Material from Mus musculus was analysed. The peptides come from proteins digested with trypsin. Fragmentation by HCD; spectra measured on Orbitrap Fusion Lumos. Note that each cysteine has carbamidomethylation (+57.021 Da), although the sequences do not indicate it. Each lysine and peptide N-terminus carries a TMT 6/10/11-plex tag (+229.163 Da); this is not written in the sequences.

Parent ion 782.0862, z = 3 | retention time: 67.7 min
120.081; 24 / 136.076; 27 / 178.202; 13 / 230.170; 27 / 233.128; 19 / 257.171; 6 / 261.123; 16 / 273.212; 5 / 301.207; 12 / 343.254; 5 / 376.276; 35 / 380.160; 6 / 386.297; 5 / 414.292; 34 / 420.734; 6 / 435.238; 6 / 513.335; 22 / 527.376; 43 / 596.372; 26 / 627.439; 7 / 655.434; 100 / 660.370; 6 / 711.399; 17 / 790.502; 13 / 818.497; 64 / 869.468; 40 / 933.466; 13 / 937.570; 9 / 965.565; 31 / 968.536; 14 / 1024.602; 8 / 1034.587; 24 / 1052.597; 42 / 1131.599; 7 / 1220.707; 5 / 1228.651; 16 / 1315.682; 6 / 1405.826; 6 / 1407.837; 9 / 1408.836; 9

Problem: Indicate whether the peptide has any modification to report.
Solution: Yes. The peptide carries the following: oxidation on M14.

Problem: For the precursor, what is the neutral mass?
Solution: The value is 2343.237 Da, the product of (m/z − 1.00728) and 3.

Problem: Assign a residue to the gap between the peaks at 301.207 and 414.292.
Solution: The spacing of 113.085 matches leucine or isoleucine (L/I), whose residue mass is 113.084.

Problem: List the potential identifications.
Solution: ALIQYFSPYVSADM[Oxidation]HK (99%)

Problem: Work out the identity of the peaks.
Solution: b(4) 655.434, b(5) 818.497, b(3) 527.376, b(7) 1052.597, y(6)-CH4SO 869.468, y(1) 376.276, b(2) 414.292, b(6) 965.565, Y immonium 136.076, intact tag 230.170, y(3)-CH4SO 596.372, b(7)-H2O 1034.587, F immonium 120.081, y(2) 513.335, int. PY-CO 233.128, y(4)-CH4SO 711.399, y(9)-CH4SO 1228.651, int. PY 261.123, y(7)-CH4SO 968.536, y(6) 933.466, a(5) 790.502, b(1) 301.207, a(6) 937.570, a(7) 1024.602, y(8)-CH4SO 1131.599, a(4) 627.439, y(3) 660.370, y(2)^2 257.171, y(10)-CH4SO 1315.682, a(1) 273.212, a(2) 386.297

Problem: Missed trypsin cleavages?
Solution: None were missed.

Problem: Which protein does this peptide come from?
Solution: COP9 signalosome complex subunit 1 (Gps1, Q99LD4), residues 353 to 368.

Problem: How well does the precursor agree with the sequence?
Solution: Against the calculated m/z of 782.0852, the error is +1.2 ppm.